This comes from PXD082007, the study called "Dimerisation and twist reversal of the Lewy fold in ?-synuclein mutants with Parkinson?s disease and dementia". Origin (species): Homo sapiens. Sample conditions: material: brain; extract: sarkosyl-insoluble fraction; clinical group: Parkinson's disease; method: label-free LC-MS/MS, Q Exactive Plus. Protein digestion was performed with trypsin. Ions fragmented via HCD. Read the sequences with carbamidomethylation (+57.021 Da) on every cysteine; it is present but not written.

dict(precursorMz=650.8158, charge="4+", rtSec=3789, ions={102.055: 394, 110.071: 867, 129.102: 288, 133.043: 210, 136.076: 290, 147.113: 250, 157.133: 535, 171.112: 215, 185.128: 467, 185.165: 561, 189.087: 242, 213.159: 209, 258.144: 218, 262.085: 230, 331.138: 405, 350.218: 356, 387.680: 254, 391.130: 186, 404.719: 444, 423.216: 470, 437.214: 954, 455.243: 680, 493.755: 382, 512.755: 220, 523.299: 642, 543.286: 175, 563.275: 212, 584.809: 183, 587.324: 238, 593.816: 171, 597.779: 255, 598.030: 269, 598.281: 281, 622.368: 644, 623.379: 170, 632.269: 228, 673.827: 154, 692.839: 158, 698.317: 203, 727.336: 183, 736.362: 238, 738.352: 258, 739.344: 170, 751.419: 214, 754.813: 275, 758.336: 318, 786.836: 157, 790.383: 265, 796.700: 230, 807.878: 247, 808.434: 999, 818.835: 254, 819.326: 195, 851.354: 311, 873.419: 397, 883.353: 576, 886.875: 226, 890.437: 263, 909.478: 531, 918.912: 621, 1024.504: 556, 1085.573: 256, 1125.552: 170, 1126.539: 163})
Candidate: VLHEAEGHIVTCETN[Deamidated]TGEVYRGK
Estimated confidence: firm
PTMs: deamidation on N15 | Theoretical neutral mass: 2599.2337 Da | Precursor error: +0.2 ppm | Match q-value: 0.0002 | Precursor neutral mass: 2599.234 Da
Labelled peaks:
102.055  immonium E
110.071  immonium H
129.102  y1-H2O
133.043  immonium C(cam)
136.076  immonium Y
147.113  y1
185.165  a2
213.159  b2
262.085  TC internal
350.218  b3
391.130  TCE internal
404.719  y7(2+)
437.214  b8(2+)
455.243  y8(2+)
493.755  b9(2+)
512.755  y9(2+)
523.299  y4
543.286  b10(2+)
563.275  y10(2+)
584.809  b11-H2O(2+)
593.816  b11(2+)
597.779  y21(4+)
598.030  y21(4+)+i
598.281  b16(3+)
622.368  y5
673.827  b12(2+)
736.362  b7
738.352  b13(2+)
758.336  y13(2+)
796.700  y21(3+)
807.878  y14(2+)
808.434  y7
873.419  b8
909.478  y8
1024.504  y9
1085.573  b10
1125.552  y10